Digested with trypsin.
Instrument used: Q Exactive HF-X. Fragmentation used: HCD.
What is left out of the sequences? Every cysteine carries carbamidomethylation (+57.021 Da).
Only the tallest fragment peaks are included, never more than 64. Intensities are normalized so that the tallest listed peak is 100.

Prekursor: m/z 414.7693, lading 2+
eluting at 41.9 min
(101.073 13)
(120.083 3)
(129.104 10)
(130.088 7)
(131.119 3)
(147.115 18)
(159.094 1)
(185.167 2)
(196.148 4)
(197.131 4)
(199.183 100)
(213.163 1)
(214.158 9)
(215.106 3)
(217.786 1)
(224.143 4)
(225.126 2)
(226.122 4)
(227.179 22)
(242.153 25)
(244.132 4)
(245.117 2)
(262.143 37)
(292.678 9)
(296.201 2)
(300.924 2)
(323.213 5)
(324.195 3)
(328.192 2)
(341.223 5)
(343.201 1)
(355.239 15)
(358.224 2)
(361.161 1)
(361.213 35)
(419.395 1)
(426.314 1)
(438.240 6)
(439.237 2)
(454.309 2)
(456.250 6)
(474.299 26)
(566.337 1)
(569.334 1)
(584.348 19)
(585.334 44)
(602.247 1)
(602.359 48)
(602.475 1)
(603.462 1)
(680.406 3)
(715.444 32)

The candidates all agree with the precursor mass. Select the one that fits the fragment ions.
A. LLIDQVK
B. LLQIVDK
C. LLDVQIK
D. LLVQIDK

Answer: B

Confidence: high
Peak identities: 101.073 -> Imm-Q, 129.104 -> y1-H2O, 130.088 -> y1-NH3, 147.115 -> y1, 185.167 -> internal IV-CO, 199.183 -> a2, 213.163 -> internal IV, 214.158 -> internal LQ-CO, 215.106 -> internal VD, 227.179 -> b2, 242.153 -> internal LQ, 244.132 -> y2-H2O, 245.117 -> y2-NH3, 262.143 -> y2, 292.678 -> y5-H2O^2, 328.192 -> internal IVD, 341.223 -> internal QIV, 343.201 -> y3-H2O, 355.239 -> b3, 358.224 -> y6^2, 361.213 -> y3, 454.309 -> internal LQIV, 456.250 -> internal QIVD, 474.299 -> y4, 584.348 -> y5-H2O, 585.334 -> y5-NH3, 602.359 -> y5, 715.444 -> y6